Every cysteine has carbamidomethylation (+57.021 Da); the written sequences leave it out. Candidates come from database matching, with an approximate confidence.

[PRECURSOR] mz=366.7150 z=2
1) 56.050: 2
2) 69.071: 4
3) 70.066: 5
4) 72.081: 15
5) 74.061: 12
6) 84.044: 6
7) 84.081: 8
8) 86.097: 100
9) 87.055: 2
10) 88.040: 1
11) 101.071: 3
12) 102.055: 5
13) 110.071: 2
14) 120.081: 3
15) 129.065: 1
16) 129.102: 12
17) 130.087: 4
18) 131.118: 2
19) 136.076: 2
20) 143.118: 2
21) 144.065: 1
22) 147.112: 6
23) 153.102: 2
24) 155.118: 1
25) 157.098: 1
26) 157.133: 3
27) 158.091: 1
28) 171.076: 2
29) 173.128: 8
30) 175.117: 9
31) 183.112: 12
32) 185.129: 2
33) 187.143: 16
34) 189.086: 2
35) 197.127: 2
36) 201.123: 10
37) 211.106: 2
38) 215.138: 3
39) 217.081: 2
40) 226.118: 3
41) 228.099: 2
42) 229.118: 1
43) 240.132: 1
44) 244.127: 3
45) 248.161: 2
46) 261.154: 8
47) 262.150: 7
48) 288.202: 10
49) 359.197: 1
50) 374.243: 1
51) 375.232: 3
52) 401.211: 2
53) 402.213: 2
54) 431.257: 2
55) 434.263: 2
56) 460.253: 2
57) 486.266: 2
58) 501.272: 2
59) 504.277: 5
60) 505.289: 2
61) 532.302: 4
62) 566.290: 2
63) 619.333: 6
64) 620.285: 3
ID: ISTGINK (almost certain, 99%)
PTMs: none
Formula: C31H57N9O11
Precursor mass error: -3.1 ppm
Share of listed intensity explained: 57%
Bonds covered: 6 of 6
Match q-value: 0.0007
Residues whose order the peaks leave open: none
Peak annotations:
86.097 imm L/I
74.061 imm T
183.112 b2-H2O+
129.102 y1-H2O+
201.123 b2+
84.081 imm K-NH3
261.154 y2+
173.128 a2+
147.112 y1+
619.333 y6+
130.087 y1-NH3+
532.302 y5+
244.127 y2-NH3+
431.257 y4+
189.086 internal-ST
171.076 internal-ST-H2O
87.055 imm N
374.243 y3+
359.197 b4+

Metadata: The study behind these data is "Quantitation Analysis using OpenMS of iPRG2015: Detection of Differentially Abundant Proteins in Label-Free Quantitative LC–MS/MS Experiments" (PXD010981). Source species: Saccharomyces cerevisiae. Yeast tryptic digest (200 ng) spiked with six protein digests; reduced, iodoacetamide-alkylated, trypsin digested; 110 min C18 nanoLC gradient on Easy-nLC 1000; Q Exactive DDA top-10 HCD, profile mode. Conditions of this sample: strain: S288c (ATCC 204508); material: tryptic digest of whole cells with spiked-in protein digests; spike-in mixture: sample 1. Peptides were produced with trypsin as the protease. The instrument in this experiment was Q Exactive; ions were fragmented by HCD.